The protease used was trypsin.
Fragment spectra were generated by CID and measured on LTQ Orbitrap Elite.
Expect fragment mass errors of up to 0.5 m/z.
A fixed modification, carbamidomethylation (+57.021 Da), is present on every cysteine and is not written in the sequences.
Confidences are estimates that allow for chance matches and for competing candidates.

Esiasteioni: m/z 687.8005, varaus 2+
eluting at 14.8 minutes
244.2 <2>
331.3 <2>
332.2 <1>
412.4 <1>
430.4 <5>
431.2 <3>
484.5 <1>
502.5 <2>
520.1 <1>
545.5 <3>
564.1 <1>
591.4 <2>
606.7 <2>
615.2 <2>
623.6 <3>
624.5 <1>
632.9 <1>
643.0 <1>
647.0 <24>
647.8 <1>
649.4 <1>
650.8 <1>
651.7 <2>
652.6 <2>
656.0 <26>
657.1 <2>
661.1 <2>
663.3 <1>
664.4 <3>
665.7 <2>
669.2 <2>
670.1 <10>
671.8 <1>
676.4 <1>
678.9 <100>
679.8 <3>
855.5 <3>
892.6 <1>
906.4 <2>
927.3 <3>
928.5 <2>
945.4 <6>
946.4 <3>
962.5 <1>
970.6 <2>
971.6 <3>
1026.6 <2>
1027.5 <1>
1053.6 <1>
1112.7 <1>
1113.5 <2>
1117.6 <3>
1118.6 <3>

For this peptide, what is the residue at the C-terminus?
K = lysine.

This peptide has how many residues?
Residue count: 11.

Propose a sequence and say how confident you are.
EKM[+15.9949]DYM[+15.9949]DVSPK (99%)

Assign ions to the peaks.
244.2  y2
430.4  y4
545.5  y5
623.6  y10++
678.9  precursor-H2O++
855.5  y7
927.3  b7-H2O
928.5  b7-H2O isotope
945.4  b7
946.4  b7 isotope
1117.6  y9

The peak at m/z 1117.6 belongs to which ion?
The peak at m/z 1117.6 belongs to y9, i.e. the last 9 residues (MDYMDVSPK), charge 1+.

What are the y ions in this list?
y2, y4, y5, y7, y9 and y10.